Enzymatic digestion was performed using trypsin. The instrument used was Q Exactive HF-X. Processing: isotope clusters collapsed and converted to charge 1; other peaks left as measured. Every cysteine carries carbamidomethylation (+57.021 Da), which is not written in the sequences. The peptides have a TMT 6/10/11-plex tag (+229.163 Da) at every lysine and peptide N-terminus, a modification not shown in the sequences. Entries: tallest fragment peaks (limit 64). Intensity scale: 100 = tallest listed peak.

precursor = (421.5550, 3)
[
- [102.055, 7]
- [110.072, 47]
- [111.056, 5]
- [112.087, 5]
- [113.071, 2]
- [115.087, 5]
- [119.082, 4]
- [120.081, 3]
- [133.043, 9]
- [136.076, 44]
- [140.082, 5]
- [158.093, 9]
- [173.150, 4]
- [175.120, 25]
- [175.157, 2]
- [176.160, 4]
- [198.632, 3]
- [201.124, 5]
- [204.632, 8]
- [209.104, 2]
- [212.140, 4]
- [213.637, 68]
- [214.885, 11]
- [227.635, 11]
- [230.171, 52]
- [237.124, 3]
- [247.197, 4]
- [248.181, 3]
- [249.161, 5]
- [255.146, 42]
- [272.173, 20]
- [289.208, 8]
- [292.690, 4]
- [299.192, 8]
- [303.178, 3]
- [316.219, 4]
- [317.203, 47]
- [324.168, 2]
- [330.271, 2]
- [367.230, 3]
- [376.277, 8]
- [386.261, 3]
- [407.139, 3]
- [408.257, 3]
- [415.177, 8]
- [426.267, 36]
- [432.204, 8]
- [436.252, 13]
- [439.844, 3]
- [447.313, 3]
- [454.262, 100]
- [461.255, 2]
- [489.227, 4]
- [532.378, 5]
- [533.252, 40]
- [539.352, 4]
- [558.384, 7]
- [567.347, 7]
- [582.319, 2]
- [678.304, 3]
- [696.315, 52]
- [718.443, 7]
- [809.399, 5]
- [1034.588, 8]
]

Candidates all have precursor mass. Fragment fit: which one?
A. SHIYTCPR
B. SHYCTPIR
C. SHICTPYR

A

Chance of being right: 99%
Peaks accounted for: 175.120 (y1); 272.173 (y2); 432.204 (y3); 533.252 (y4); 696.315 (y5); 809.399 (y6); 317.203 (b1); 454.262 (b2); 227.635 (b2^2); 567.347 (b3); 158.093 (y1-17); 255.146 (y2-17); 415.177 (y3-17); 678.304 (y5-18); 436.252 (b2-18); 289.208 (a1); 426.267 (a2); 539.352 (a3); 110.072 (immonium H); 112.087 (immonium R-17); 133.043 (immonium C(cam)); 136.076 (immonium Y); 230.171 (intact tag)